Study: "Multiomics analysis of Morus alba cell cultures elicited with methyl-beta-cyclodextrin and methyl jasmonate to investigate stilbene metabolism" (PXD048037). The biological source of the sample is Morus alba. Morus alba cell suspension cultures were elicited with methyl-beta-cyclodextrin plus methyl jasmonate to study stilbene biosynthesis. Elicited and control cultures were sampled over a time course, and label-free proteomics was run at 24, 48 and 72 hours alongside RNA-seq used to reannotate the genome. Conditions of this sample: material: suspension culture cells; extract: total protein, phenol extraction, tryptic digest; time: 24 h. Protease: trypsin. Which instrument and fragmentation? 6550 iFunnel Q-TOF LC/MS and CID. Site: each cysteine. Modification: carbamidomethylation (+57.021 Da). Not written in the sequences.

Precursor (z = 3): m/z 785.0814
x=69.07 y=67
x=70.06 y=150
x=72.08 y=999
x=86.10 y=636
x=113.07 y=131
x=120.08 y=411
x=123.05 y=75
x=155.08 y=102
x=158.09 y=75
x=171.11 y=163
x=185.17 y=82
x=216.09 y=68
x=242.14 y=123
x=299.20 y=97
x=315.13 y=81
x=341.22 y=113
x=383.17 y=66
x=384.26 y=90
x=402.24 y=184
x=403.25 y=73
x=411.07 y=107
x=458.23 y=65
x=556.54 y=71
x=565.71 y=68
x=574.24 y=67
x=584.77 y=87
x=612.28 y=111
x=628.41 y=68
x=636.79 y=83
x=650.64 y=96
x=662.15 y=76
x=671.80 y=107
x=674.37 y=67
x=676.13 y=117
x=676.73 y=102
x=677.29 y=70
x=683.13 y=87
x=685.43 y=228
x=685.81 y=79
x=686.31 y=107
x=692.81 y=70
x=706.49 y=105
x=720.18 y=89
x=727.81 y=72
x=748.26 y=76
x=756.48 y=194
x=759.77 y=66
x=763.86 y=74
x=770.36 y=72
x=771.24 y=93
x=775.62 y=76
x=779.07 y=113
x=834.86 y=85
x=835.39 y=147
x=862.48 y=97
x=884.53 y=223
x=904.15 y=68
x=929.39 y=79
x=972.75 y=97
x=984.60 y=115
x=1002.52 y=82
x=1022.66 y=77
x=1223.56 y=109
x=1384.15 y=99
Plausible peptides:
#1 VALGCGHDNEGLFVGAAGLLGLGR (0.90)
PTMs: only the fixed ones
Elemental formula: C102H165N31O31S
Precursor mass error: +9.1 ppm
Protein: Aspartic proteinase nepenthesin-1 (L484_017553, W9R017)
Neutral mass: 2352.222 Da
Annotated peaks: 72.08 (immonium V), 86.10 (immonium L/I), 120.08 (immonium F), 158.09 (y1-NH3), 171.11 (b2), 341.22 (b4), 402.24 (y4), 612.28 (b12^2), 628.41 (y6), 677.29 (b13-NH3^2), 685.43 (y7), 685.81 (b13^2), 686.31 (b13^2+i), 756.48 (y8), 763.86 (b15^2), 779.07 (precursor-H2O^3), 884.53 (y10), 1223.56 (b12)